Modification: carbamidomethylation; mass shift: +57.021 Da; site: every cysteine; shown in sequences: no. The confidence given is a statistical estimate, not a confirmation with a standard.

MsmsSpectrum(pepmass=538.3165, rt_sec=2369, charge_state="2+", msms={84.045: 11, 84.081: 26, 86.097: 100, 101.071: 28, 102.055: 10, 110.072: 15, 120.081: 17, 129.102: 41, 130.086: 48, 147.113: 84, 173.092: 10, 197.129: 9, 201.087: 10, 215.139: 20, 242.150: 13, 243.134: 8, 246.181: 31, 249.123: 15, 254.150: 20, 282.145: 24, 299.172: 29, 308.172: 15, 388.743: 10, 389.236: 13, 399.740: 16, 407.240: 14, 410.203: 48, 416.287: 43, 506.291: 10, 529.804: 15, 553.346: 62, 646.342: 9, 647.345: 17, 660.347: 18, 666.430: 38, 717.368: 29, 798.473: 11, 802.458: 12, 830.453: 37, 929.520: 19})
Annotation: 84.045 -> a1, 84.081 -> immonium K-NH3, 86.097 -> immonium L/I, 101.071 -> immonium Q, 110.072 -> immonium H, 129.102 -> y1-H2O, 130.086 -> y1-NH3, 147.113 -> y1, 242.150 -> int LQ, 246.181 -> y2, 254.150 -> a3, 282.145 -> b3, 299.172 -> int GLQ, 308.172 -> int IHG, 389.236 -> y7-NH3 2+, 407.240 -> int HGIV, 410.203 -> b4, 416.287 -> y4, 529.804 -> precursor-NH3 2+, 553.346 -> y5, 660.347 -> b6, 666.430 -> y6, 717.368 -> b7, 802.458 -> a8, 830.453 -> b8, 929.520 -> b9
Possible identities:
1) [Gln->pyro-Glu]-QGLQIHGIVK	0.99
Elemental formula: C49H82N14O13; Mass error: -0.1 ppm; Share of listed intensity explained: 83%; Backbone bonds with an ion: 7 of 9; From protein: Sulfite reductase [ferredoxin] (sir, P72854); Organism: Synechocystis sp.; Neutral mass: 1074.618 Da

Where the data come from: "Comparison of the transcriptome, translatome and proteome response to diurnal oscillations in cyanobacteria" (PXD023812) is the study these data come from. The material is from Synechocystis sp. PCC 6803 substr. GT-I. Digested with trypsin. Measured on Q Exactive HF (HCD).